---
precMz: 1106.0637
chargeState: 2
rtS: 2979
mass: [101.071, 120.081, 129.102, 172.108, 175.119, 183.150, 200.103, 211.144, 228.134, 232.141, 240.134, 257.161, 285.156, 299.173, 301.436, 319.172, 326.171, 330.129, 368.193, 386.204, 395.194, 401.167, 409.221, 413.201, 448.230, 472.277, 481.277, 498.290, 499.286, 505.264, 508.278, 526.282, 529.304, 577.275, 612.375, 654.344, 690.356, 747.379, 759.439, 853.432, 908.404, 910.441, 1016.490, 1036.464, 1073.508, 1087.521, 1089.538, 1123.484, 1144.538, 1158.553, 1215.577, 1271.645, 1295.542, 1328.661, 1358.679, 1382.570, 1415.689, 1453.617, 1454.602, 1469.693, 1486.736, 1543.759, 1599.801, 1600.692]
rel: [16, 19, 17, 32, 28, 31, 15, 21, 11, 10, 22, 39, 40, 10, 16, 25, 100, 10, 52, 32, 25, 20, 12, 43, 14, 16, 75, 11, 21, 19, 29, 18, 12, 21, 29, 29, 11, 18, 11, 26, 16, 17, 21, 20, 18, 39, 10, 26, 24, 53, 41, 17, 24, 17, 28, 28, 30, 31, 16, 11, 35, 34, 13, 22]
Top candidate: AAPLD[Carbamidomethyl]SIQSLAAYYIEC[Carbamidomethyl]IR
Posterior probability: 0.50
Close rivals: [Carbamidomethyl]-AAPLDSIQSLAAYYIEC[Carbamidomethyl]IR (0.15)
Neutral mass: 2210.113 Da
Ions assigned, taking the likeliest candidate: imm. Q at 101.071, y1 at 175.119, b3 at 240.134, y3 at 448.230, y4 at 577.275, y5 at 690.356, b8 at 853.432, y7 at 1016.490, y8 at 1087.521, y9 at 1158.553, y10 at 1271.645, b13 at 1358.679, y12-NH3 at 1469.693, y12 at 1486.736, y13 at 1599.801

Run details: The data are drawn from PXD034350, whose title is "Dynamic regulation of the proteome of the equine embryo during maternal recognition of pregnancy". The material is from Equus caballus. Conditions of this sample: material: embryo (conceptus). Digestion enzyme: trypsin. Spectra were recorded on Q Exactive HF using HCD fragmentation.